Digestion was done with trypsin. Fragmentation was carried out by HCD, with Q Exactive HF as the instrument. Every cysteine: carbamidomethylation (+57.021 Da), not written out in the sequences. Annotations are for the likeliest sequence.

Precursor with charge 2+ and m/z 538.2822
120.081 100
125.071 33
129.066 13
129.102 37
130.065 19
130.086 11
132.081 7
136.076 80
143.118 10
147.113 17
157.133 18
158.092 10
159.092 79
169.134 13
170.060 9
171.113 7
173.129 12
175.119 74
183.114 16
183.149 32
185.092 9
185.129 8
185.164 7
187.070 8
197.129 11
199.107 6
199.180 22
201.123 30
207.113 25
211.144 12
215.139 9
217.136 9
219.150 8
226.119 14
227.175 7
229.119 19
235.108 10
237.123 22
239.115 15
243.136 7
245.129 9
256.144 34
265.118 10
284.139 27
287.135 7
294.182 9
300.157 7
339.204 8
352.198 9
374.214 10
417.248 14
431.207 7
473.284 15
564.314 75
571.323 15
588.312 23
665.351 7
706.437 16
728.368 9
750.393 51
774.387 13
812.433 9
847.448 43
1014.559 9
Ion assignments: 175.119: y1 +R, 417.248: y3 +IE, 564.314: y4 +F, 750.393: y5 +W, 847.448: y6 +P, 229.119: b2 +ID, 158.092: y1-NH3, 287.135: y2-NH3, 201.123: a2, 431.207: internal-PWF, 120.081: imm. F, 159.092: imm. W
Peptide matches:
- IDPWFIER (prob. 99%)
Modifications: none
Molecular formula: C52H74N12O13
Theoretical neutral mass: 1074.5498 Da
Precursor error: +0.0 ppm
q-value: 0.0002
Precursor neutral mass: 1074.550 Da